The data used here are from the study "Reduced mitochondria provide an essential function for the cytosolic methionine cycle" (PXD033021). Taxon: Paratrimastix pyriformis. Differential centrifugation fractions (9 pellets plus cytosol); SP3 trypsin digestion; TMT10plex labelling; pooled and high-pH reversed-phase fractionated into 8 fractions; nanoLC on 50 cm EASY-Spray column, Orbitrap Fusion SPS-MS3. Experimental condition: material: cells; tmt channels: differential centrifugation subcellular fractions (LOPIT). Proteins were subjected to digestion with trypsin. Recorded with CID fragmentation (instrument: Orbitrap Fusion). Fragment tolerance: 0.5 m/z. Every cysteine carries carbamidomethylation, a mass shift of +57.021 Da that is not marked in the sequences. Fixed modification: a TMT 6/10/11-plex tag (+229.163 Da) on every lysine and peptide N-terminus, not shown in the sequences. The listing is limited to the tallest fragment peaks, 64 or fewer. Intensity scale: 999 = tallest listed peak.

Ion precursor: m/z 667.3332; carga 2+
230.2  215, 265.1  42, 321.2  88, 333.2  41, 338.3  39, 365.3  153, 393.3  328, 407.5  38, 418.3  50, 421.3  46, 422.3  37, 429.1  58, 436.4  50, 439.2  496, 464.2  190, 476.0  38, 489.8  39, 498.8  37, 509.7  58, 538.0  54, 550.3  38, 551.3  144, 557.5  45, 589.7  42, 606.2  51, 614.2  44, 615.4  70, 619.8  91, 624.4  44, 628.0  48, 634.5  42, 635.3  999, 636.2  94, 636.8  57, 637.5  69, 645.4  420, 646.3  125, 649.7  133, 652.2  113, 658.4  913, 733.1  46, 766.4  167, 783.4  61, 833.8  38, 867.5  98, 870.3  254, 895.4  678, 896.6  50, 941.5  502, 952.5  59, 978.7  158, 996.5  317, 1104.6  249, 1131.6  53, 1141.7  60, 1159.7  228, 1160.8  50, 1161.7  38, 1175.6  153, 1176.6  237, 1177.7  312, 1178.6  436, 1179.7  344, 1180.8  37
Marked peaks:
- 338.3: y2 +YR
- 439.2: y3 +T
- 783.4: y6 +TNE
- 870.3: y7 +S
- 941.5: y8 +A
- 393.3: b1 +Y
- 464.2: b2 +A
- 551.3: b3 +S
- 652.2: b4 +T
- 766.4: b5 +N
- 895.4: b6 +E
- 996.5: b7 +T
- 1159.7: b8 +Y
- 321.2: y2-NH3
- 550.3: y4-H2O
- 1141.7: b8-H2O
- 365.3: a1
- 436.4: a2
- 624.4: a4
- 867.5: a6
- 1131.6: a8
- 658.4: precursor-H2O 2+
- 896.6: b6 isotope
- 1160.8: b8 isotope
Potential peptides:
1. YASTNETYR, secure, 99%
Mods: only the fixed ones | Monoisotopic mass: 1332.6513 Da | Precursor error: +0.4 ppm | Explained intensity: 50% | Bond coverage: 8 of 8 | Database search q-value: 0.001 | Peptide ends: one end was not made by the enzyme | Stretches of unproven order: none